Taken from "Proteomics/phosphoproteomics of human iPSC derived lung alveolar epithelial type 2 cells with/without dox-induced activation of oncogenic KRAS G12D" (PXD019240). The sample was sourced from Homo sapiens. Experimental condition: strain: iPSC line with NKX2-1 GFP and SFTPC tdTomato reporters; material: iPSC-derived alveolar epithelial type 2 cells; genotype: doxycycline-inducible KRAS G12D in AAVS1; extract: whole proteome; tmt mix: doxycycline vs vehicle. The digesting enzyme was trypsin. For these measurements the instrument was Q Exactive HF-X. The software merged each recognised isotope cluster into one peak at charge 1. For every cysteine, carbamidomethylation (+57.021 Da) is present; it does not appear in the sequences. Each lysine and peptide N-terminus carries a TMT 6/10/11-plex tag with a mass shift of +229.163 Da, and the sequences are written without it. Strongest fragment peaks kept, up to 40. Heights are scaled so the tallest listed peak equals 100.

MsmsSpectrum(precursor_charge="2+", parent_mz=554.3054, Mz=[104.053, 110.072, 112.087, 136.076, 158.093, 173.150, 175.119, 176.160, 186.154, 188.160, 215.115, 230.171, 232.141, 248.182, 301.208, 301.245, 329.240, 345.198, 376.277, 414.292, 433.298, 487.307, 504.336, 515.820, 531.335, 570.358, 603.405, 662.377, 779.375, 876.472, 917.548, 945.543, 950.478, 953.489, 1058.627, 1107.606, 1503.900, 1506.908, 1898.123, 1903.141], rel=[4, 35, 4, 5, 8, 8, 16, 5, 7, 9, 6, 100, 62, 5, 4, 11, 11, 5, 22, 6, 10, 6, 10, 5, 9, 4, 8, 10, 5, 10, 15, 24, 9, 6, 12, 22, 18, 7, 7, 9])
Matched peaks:
* 175.119 = y(1)
* 232.141 = y(2)
* 779.375 = y(7)
* 329.240 = b(1)
* 531.335 = b(3)
* 662.377 = b(4)
* 876.472 = b(6)
* 158.093 = y(1)-NH3
* 215.115 = y(2)-NH3
* 301.245 = a(1)
* 1107.606 = prec
* 104.053 = Imm-M
* 112.087 = Imm-R-NH3
* 230.171 = cleaved tag
Plausible peptides:
#1 VTTMVDGR - 98%
Molecular formula: C43[13C]4H83N12[15N]O15S | Theoretical neutral mass: 1106.5957 Da | Precursor error: +0.5 ppm | Share of listed intensity explained: 52% | Cleavages seen: 5 of 7 | From protein: E3 ubiquitin-protein ligase TRIM56 (TRIM56, Q9BRZ2) | Protein positions: 727-734 | Organism: Homo sapiens | Measured neutral mass: 1106.596 Da | Order not fixed by the main ion series: V5-D6